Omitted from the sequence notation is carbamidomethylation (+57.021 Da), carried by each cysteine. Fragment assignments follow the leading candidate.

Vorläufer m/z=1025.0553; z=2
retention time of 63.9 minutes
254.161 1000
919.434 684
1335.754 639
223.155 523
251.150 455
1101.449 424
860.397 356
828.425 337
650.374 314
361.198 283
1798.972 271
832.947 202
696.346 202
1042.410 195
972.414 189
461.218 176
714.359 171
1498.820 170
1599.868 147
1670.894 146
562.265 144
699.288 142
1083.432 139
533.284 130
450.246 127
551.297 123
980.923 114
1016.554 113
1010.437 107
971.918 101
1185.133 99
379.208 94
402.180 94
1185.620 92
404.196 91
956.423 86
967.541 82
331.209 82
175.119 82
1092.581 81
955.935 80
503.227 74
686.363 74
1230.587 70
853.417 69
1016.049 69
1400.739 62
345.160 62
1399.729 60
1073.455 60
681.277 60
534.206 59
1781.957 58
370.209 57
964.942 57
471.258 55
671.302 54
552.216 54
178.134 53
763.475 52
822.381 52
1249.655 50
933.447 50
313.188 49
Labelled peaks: 175.119 is y(1) +R | 650.374 is y(5) | 1335.754 is y(11) | 1498.820 is y(12) +Y | 1599.868 is y(13) +T | 1670.894 is y(14) +A | 1798.972 is y(15) +Q | 251.150 is b(2) +HI | 379.208 is b(3) +Q | 450.246 is b(4) +A | 551.297 is b(5) +T | 714.359 is b(6) +Y | 1399.729 is b(12) | 361.198 is b(3)-H2O | 533.284 is b(5)-H2O | 696.346 is b(6)-H2O | 223.155 is a(2) | 686.363 is a(6) | 1016.049 is prec-H2O++ | 1016.554 is prec-NH3++ | 313.188 is internal-IQA | 1400.739 is b(12) isotope
Best candidate: HIQATYPTLNFLPHQLR
Confidence: 90%
Modifications: none
Formula: C95H145N27O24
Calculated monoisotopic mass: 2048.0956 Da
Mass error: +0.2 ppm
Bonds covered: 7 of 16
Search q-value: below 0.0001
From protein: H15 domain-containing protein (Esi_0004_0149, D8LMF1)
Protein positions: 29-45
Species: Ectocarpus siliculosus

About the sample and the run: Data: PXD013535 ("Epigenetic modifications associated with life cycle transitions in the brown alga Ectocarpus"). Organism of origin: Ectocarpus siliculosus. Experimental condition: strain: Ec32; material: histones from isolated nuclei; extract: acid-extracted histones, SDS-PAGE gel band, protease digest. The protein sample was treated with trypsin for digestion. Note that the data were acquired on Q Exactive HF-X with HCD fragmentation.